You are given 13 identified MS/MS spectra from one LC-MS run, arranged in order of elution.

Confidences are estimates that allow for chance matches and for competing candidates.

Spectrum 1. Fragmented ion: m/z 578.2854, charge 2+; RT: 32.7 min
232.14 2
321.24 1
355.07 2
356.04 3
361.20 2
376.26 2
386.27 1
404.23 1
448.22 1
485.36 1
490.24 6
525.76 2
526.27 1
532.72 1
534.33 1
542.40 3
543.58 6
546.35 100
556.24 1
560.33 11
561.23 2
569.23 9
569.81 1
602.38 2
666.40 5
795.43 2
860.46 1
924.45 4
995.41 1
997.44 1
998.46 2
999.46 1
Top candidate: (tmtpro)-VM(ox)DEEGR - 90%
Modifications: a TMTpro tag on the N-terminus and oxidation on M2
Theoretical neutral mass: 1154.5562 Da
Bonds covered: 3 of 6
Assigned peaks: 232.14 (y2), 361.20 (y3), 376.26 (a1), 490.24 (y4), 569.23 (precursor-H2O++), 666.40 (b3), 795.43 (b4), 924.45 (b5)

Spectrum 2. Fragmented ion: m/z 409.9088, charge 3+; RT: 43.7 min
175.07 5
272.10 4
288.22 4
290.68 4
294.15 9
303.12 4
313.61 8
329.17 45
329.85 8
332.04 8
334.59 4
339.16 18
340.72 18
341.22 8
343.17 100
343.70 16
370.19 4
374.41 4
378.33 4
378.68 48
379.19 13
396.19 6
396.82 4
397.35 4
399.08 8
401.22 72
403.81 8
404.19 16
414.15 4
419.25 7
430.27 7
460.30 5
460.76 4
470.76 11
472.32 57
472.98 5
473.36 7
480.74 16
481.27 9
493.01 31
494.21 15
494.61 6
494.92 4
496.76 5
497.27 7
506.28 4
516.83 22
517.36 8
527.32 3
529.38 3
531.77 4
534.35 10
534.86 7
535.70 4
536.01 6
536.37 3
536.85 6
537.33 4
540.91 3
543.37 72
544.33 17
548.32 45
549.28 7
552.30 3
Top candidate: (tmtpro)-NEHAALLR - 99%
Modifications: a TMTpro tag on the N-terminus
Theoretical neutral mass: 1226.7056 Da
Bonds covered: 7 of 7
Protein: Secreted protein (KY5_4465, A0A291QDE5)
Assigned peaks: 175.07 (y1), 288.22 (y2), 340.72 (y6++), 343.17 (b3++), 378.68 (b4++), 401.22 (y3), 404.19 (precursor-H2O+++), 419.25 (b1), 470.76 (b6++), 472.32 (y4), 543.37 (y5), 544.33 (y5 isotope), 548.32 (b2), 549.28 (b2 isotope)

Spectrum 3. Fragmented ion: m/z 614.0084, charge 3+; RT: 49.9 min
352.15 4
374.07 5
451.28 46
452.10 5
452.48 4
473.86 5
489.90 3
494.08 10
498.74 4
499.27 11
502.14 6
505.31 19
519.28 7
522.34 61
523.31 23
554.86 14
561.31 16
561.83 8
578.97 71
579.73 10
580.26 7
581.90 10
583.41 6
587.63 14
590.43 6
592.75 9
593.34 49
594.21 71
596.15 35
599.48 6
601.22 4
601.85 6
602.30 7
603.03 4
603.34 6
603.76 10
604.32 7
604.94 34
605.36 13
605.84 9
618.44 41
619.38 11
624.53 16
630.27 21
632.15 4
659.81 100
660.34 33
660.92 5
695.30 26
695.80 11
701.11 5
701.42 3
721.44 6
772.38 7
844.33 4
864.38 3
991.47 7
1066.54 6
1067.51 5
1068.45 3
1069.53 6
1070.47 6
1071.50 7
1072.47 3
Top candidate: (tmtpro)-EAIPEM(ox)QQAAK(tmtpro) - 99%
Modifications: a TMTpro tag on the N-terminus, oxidation on M6 and a TMTpro tag on K11
Theoretical neutral mass: 1839.0057 Da
Bonds covered: 8 of 10
Protein: Tellurium resistance protein (KY5_6287, A0A291QIN6)
Assigned peaks: 451.28 (y1), 452.10 (y1 isotope), 499.27 (y6++), 505.31 (b2), 522.34 (y2), 523.31 (y2 isotope), 590.43 (a3), 593.34 (y3), 618.44 (b3), 619.38 (b3 isotope), 624.53 (b8++), 659.81 (b9++), 695.30 (b10++), 721.44 (y4), 991.47 (b6)

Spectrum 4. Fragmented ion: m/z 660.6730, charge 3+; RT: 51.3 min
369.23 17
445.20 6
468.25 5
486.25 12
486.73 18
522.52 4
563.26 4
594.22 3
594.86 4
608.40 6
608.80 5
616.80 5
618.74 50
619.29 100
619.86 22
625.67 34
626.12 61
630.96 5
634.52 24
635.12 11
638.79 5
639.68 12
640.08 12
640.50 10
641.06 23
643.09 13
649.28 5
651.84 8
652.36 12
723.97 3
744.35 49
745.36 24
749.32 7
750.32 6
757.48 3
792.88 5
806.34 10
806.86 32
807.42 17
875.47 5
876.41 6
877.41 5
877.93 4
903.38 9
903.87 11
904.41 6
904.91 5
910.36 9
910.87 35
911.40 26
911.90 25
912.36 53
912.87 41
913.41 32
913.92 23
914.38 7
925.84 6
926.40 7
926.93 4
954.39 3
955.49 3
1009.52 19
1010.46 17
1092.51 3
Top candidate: (tmtpro)-YFEARPYPPGEHGR - 99%
Modifications: a TMTpro tag on the N-terminus
Theoretical neutral mass: 1978.9974 Da
Bonds covered: 8 of 13
Protein: Small ribosomal subunit protein uS4 (rpsD, A0A291Q476)
Assigned peaks: 369.23 (y3), 468.25 (b1), 486.25 (b5++), 619.29 (y11++), 652.36 (y6), 744.35 (b3), 745.36 (b3 isotope), 749.32 (y7), 806.86 (b11++), 903.87 (b13++), 912.36 (y8), 1009.52 (y9)

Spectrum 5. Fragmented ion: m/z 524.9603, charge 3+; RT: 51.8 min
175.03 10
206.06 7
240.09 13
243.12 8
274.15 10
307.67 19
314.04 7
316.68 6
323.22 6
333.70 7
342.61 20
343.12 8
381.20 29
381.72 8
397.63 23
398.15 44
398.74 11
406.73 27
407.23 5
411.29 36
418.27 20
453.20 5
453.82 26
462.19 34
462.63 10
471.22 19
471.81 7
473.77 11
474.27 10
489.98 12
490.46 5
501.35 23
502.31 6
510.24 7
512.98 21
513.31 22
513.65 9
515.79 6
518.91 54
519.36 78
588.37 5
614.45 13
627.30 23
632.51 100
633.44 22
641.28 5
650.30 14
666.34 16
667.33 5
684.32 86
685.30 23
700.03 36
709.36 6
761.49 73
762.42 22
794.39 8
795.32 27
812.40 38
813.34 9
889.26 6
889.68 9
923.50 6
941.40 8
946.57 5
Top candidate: (tmtpro)-ITIEQGTDHVR - 99%
Modifications: a TMTpro tag on the N-terminus
Theoretical neutral mass: 1571.8592 Da
Bonds covered: 9 of 10
Protein: DUF427 domain-containing protein (KY5_5648c, A0A291QGM4)
Assigned peaks: 175.03 (y1), 206.06 (y3++), 274.15 (y2), 333.70 (y6-H2O++), 342.61 (y6++), 406.73 (y7++), 411.29 (y3), 418.27 (b1), 462.19 (y8-H2O++), 471.22 (y8++), 473.77 (b6++), 501.35 (b2-H2O), 502.31 (b2-H2O isotope), 519.36 (b2), 614.45 (b3-H2O), 627.30 (y5), 632.51 (b3), 633.44 (b3 isotope), 650.30 (b9++), 666.34 (y6-H2O), 684.32 (y6), 685.30 (y6 isotope), 700.03 (b10++), 761.49 (b4), 762.42 (b4 isotope), 794.39 (y7-H2O), 812.40 (y7), 813.34 (y7 isotope), 923.50 (y8-H2O), 941.40 (y8), 946.57 (b6)

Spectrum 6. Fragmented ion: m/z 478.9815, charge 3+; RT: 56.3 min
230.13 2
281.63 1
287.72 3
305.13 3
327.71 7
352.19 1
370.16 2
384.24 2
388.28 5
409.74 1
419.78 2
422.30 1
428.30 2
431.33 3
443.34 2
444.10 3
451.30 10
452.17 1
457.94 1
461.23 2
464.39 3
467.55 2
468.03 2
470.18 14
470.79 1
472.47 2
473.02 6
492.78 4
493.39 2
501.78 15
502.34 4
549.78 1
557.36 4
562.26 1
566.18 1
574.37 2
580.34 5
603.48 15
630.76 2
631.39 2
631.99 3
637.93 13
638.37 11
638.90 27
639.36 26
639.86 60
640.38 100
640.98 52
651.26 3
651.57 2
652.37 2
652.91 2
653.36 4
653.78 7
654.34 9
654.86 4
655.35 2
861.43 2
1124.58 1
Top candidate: (tmtpro)-LRPLAEK(tmtpro) - 90%
Modifications: a TMTpro tag on the N-terminus and a TMTpro tag on K7
Theoretical neutral mass: 1433.9215 Da
Bonds covered: 4 of 6
Protein: Putative acyl-CoA dehydrogenase (KY5_6125, A0A291QI71)
Assigned peaks: 287.72 (b2++), 428.30 (b5++), 431.33 (y5++), 451.30 (y1), 452.17 (y1 isotope), 473.02 (precursor-H2O+++), 492.78 (b6++), 557.36 (b2-NH3), 574.37 (b2), 580.34 (y2), 651.26 (y3), 653.36 (b3-H2O), 654.34 (b3-NH3), 861.43 (y5)

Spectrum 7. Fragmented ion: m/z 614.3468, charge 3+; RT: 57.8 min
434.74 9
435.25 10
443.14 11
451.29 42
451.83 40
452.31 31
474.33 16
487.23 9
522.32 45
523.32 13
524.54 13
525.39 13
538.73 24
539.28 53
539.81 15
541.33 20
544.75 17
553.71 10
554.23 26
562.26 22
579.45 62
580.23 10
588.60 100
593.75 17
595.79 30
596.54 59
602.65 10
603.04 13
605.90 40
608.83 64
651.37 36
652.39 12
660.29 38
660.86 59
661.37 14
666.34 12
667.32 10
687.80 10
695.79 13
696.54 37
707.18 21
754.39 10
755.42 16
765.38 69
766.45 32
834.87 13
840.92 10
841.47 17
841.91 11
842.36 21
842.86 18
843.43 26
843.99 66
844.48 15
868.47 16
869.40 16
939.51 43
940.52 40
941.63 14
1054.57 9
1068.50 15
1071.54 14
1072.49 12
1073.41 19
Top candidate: (tmtpro)-YVVMAAHNEAK(tmtpro) - 99%
Modifications: a TMTpro tag on the N-terminus and a TMTpro tag on K11
Theoretical neutral mass: 1840.0162 Da
Bonds covered: 7 of 10
Protein: ATP-dependent Clp protease ATP-binding subunit ClpA (KY5_6969c, A0A291QKD4)
Assigned peaks: 434.74 (b5++), 451.29 (y1), 451.83 (y5++), 487.23 (y6++), 522.32 (y2), 523.32 (y2 isotope), 538.73 (b7++), 588.60 (y8++), 595.79 (b8++), 651.37 (y3), 652.39 (y3 isotope), 660.29 (b9++), 666.34 (b3), 695.79 (b10++), 765.38 (y4), 766.45 (y4 isotope), 868.47 (b5), 939.51 (b6)

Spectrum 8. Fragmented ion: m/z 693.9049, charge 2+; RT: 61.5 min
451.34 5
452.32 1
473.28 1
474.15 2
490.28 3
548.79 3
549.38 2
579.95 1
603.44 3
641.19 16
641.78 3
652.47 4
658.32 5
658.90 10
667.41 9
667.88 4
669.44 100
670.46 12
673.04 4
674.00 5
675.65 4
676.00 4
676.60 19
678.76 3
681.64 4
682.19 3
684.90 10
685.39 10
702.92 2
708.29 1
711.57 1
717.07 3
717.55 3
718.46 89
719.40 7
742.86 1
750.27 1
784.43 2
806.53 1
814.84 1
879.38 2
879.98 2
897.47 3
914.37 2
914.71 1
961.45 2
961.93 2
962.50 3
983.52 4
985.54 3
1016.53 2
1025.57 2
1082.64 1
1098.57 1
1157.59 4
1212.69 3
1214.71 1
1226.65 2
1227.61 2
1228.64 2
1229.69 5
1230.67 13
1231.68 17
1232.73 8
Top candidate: (tmtpro)-GQLDPVALNR - 99%
Modifications: a TMTpro tag on the N-terminus
Theoretical neutral mass: 1385.7952 Da
Bonds covered: 7 of 9
Protein: Putative conserved protein, contains double-stranded beta-helix domain (KY5_7859c, A0A291QMX6)
Assigned peaks: 490.28 (b2), 603.44 (b3), 652.47 (y6-NH3), 669.44 (y6), 670.46 (y6 isotope), 684.90 (precursor-H2O++), 718.46 (b4), 719.40 (b4 isotope), 914.37 (b6), 985.54 (b7), 1025.57 (y9), 1212.69 (b9)

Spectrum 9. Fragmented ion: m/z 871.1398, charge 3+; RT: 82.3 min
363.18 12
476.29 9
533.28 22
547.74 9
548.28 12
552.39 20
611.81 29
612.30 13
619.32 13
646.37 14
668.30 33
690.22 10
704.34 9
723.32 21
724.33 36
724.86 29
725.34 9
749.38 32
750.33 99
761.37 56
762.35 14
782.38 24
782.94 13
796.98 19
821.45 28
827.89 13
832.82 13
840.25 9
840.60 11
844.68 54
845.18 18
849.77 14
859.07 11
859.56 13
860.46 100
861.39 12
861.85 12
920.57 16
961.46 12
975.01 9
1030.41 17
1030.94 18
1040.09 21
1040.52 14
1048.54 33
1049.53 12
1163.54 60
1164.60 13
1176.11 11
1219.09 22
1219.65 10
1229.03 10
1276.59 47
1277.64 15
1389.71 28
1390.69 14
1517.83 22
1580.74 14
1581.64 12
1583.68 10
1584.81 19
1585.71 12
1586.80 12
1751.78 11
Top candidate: (tmtpro)-DGAAAAVPHQLIDSTTLLGSVDR - 99%
Modifications: a TMTpro tag on the N-terminus
Theoretical neutral mass: 2610.3938 Da
Bonds covered: 14 of 22
Protein: Putative ATP/GTP-binding protein (KY5_1502c, A0A291Q429)
Assigned peaks: 476.29 (y4), 533.28 (y5), 547.74 (b9++), 548.28 (b3), 552.39 (y15+++), 619.32 (b4), 646.37 (y6), 668.30 (b11++), 690.22 (b5), 724.86 (b12++), 761.37 (b6), 762.35 (b6 isotope), 782.38 (b13++), 827.89 (y15++), 860.46 (y8 or b7), 961.46 (y9 or y18++), 975.01 (b17-NH3++ or b17-H2O++), 1040.09 (b18++), 1048.54 (y10), 1049.53 (y10 isotope), 1163.54 (y11), 1164.60 (y11 isotope), 1219.09 (b22++), 1276.59 (y12), 1277.64 (y12 isotope), 1389.71 (y13), 1390.69 (y13 isotope), 1517.83 (y14), 1751.78 (y16 or b15)

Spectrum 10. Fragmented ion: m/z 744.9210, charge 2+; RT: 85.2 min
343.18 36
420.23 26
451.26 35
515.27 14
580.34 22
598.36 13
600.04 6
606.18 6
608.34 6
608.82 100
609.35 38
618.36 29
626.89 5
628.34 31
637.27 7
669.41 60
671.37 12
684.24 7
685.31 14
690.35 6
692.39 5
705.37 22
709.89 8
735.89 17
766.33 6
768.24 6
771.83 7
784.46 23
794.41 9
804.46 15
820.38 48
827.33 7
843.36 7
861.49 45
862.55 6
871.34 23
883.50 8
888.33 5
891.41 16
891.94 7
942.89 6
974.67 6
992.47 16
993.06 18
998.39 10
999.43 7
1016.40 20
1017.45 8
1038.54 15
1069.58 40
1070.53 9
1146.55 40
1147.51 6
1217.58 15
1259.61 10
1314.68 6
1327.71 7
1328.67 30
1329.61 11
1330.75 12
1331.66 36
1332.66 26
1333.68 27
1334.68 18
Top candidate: (tmtpro)-DWVDAFK(tmtpro) - 99%
Modifications: a TMTpro tag on the N-terminus and a TMTpro tag on K7
Theoretical neutral mass: 1487.8270 Da
Bonds covered: 6 of 6
Protein: Phosphatidylglycerol--prolipoprotein diacylglyceryl transferase (lgt, A0A291Q656)
Assigned peaks: 420.23 (b1), 451.26 (y1), 580.34 (y2-H2O), 598.36 (y2), 606.18 (b2), 669.41 (y3), 705.37 (b3), 735.89 (precursor-H2O++), 766.33 (y4-H2O), 784.46 (y4), 820.38 (b4), 883.50 (y5), 891.41 (b5), 1038.54 (b6), 1069.58 (y6), 1070.53 (y6 isotope)

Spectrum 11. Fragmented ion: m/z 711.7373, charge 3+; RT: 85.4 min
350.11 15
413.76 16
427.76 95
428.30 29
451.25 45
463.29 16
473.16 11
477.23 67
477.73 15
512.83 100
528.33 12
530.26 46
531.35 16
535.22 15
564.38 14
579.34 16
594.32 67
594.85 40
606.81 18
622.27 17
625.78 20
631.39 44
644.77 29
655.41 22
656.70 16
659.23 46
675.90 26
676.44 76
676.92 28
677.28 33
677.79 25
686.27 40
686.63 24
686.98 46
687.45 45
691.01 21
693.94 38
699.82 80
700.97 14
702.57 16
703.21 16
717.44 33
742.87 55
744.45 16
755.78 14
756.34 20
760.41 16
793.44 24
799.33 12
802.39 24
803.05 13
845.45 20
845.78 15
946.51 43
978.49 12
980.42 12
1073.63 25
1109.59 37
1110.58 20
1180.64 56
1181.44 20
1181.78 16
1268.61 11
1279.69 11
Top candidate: (tmtpro)-AVLEHVAYTTLTGGGLAR - 99%
Modifications: a TMTpro tag on the N-terminus
Theoretical neutral mass: 2132.1914 Da
Bonds covered: 9 of 17
Protein: Sugar phosphate isomerase/epimerase (KY5_7179c, A0A291QKZ2)
Assigned peaks: 427.76 (b5++), 473.16 (y5 or y14+++), 477.23 (b6++), 512.83 (b7++), 530.26 (y6), 531.35 (y6 isotope), 594.32 (b8++), 631.39 (y7), 644.77 (b9++), 717.44 (b4), 742.87 (b11-H2O++), 744.45 (y8), 793.44 (b12-H2O++), 802.39 (b12++), 845.45 (y9), 946.51 (y10), 1109.59 (y11), 1110.58 (y11 isotope), 1180.64 (y12), 1181.44 (y12 isotope), 1279.69 (y13)

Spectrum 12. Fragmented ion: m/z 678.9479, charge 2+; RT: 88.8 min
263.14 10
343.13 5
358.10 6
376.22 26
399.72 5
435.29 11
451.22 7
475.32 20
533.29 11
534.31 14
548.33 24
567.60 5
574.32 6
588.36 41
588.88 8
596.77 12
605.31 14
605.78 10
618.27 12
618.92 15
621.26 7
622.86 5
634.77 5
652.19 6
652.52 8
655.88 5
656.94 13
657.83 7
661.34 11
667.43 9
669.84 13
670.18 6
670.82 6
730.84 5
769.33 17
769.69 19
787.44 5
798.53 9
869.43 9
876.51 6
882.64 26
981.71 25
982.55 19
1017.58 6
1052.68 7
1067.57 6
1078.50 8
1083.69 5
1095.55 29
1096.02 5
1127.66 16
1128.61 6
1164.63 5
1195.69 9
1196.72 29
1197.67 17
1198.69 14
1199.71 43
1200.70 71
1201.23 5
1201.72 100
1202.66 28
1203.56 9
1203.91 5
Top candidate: (tmtpro)-AVLPLALTVR - 99%
Modifications: a TMTpro tag on the N-terminus
Theoretical neutral mass: 1355.8825 Da
Bonds covered: 6 of 9
Assigned peaks: 358.10 (y3-NH3), 376.22 (b1), 475.32 (b2), 588.36 (b3), 667.43 (b4-H2O), 669.84 (precursor-H2O++), 769.69 (y7), 798.53 (b5), 869.43 (b6), 882.64 (y8), 981.71 (y9), 1083.69 (b8), 1164.63 (b9-H2O)

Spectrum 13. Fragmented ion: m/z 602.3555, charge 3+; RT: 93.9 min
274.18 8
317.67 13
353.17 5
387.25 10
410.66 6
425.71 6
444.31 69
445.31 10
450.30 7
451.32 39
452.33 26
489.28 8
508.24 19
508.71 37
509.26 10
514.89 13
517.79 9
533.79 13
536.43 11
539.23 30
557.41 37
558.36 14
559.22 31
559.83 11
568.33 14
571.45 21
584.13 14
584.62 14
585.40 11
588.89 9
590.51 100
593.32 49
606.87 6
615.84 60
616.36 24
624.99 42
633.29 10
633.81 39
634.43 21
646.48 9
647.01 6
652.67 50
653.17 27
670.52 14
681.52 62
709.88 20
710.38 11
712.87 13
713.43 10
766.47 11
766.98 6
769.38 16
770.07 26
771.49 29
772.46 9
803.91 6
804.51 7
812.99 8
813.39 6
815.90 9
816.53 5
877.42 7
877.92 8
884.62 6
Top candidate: (tmtpro)-SM(ox)PPSTLTLLGLVR - 99%
Modifications: a TMTpro tag on the N-terminus and oxidation on M2
Theoretical neutral mass: 1804.0453 Da
Bonds covered: 9 of 13
Protein: Mini-circle protein (KY5_7656c, A0A291QMG2)
Assigned peaks: 274.18 (y2), 387.25 (y3), 444.31 (y4), 445.31 (y4 isotope), 508.71 (b7-H2O++), 517.79 (b7++), 539.23 (b2), 557.41 (y5), 558.36 (y5 isotope), 559.22 (b8-H2O++), 568.33 (b8++), 615.84 (b9-H2O++), 624.99 (b9++), 633.81 (y12++), 670.52 (y6), 681.52 (b10++), 709.88 (b11++), 766.47 (b12++), 771.49 (y7), 772.46 (y7 isotope), 815.90 (b13++), 884.62 (y8)

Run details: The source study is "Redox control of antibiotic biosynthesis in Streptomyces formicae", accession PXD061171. Species of origin: Streptomyces formicae. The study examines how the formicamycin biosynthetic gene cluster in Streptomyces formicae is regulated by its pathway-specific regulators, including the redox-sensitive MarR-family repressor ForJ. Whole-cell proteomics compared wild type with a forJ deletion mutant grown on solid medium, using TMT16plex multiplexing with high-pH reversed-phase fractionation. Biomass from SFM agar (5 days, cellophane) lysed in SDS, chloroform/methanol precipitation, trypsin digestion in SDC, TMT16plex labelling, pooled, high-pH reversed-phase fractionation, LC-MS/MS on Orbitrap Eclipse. The sample: material: whole-cell biomass; medium: SFM agar; time: 5 days growth. The digest was prepared with trypsin. Spectra were recorded on Orbitrap Eclipse using CID fragmentation. Fragments were measured at unit resolution, so match them within 0.5 m/z.